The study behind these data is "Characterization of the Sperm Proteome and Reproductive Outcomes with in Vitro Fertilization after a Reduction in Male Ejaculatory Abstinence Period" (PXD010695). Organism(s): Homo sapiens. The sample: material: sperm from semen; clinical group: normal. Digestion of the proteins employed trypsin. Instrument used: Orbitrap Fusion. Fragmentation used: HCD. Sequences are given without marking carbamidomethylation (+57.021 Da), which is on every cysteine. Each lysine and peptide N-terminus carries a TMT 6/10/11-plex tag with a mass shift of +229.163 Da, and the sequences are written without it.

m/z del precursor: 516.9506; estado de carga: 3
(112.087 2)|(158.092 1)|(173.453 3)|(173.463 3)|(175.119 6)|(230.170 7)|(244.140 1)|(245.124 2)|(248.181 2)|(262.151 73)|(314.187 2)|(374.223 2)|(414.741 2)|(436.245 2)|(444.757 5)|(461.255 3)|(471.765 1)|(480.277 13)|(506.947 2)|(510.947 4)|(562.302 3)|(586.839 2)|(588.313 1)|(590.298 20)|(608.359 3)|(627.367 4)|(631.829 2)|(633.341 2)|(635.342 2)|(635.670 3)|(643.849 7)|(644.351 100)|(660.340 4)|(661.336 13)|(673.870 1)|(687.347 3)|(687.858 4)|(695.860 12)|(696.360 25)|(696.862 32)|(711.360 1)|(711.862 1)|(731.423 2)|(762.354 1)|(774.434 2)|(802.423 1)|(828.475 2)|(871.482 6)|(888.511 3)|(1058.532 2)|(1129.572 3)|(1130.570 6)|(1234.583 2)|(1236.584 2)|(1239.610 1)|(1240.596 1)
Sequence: GSSEAPGKDSR
Estimated confidence: secure
Modified residues: only the fixed ones
Formula: C58[13C]8H111N17[15N]2O23
Calculated monoisotopic mass: 1547.8309 Da
Mass error: -0.6 ppm
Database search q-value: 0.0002
Protein: Maestro heat-like repeat-containing protein family member 7 (MROH7, Q68CQ1)
Location: 707-717
Protein's organism: Homo sapiens
Neutral mass: 1547.830 Da
Ions assigned:
mz,ion
112.087,imm. R-NH3
158.092,y1-NH3
175.119,y1
230.170,cleaved tag
244.140,y2-H2O
245.124,y2-NH3
262.151,y2
374.223,b2
436.245,y6-NH3++
444.757,y6++
461.255,b3
471.765,y7-NH3++
480.277,y7++
510.947,precursor-H2O+++
562.302,a4
586.839,b8++
588.313,y9++
590.298,b4
627.367,int. PGKD
631.829,y10++
633.341,a5
635.342,b9-H2O++
644.351,b9++
661.336,b5
774.434,y5-NH3
871.482,y6-NH3
888.511,y6